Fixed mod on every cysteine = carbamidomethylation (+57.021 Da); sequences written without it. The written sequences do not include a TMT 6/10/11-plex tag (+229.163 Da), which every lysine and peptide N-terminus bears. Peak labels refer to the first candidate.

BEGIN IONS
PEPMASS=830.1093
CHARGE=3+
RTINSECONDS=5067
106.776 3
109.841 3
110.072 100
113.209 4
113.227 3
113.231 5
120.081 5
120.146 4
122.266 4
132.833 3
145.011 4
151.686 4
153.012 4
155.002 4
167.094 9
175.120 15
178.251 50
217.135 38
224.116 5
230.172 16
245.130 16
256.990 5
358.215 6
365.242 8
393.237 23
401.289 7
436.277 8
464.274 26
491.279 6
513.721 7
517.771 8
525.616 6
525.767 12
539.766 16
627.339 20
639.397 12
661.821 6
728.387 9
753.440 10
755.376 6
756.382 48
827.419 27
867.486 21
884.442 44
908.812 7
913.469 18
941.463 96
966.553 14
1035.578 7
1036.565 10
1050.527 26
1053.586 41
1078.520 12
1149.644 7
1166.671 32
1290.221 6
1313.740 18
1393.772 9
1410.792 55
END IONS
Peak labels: 175.120 y1 +R; 401.289 y3 +LL; 639.397 y5 +HT; 753.440 y6 +N; 867.486 y7 +N; 966.553 y8 +V; 1053.586 y9 +S; 1166.671 y10 +L; 1313.740 y11 +F; 1410.792 y12 +P; 393.237 b1 +Y; 464.274 b2 +A; 627.339 b3 +Y; 756.382 b4 +E; 827.419 b5 +A; 884.442 b6 +G; 941.463 b7 +G; 1078.520 b8 +H; 539.766 b8^2; 661.821 b10^2 +PF; 1035.578 y9-18; 1036.565 y9-17; 1149.644 y10-17; 1393.772 y12-17; 365.242 a1; 436.277 a2; 728.387 a4; 913.469 a7; 1050.527 a8; 217.135 PF-28 internal; 245.130 PF internal; 358.215 PFL internal; 110.072 immonium H; 120.081 immonium F; 230.172 tag ion
Match: YAYEAGGHPFLSVNNHTLLR, 99%
Modified residues: only the fixed ones | Share of listed intensity explained: 83% | Cleavages seen: 17 of 19 | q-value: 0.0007 | Protein: Putative aminopeptidase (Dhaf_2391, B8FTI6) | Protein's organism: Desulfitobacterium hafniense | Neutral mass: 2487.306 Da

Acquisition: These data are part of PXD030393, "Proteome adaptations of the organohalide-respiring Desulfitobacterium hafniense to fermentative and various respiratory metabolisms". Source organism: Desulfitobacterium hafniense DCB-2. The digest was prepared with trypsin. Precursors were fragmented using HCD; instrument: Orbitrap Fusion Lumos.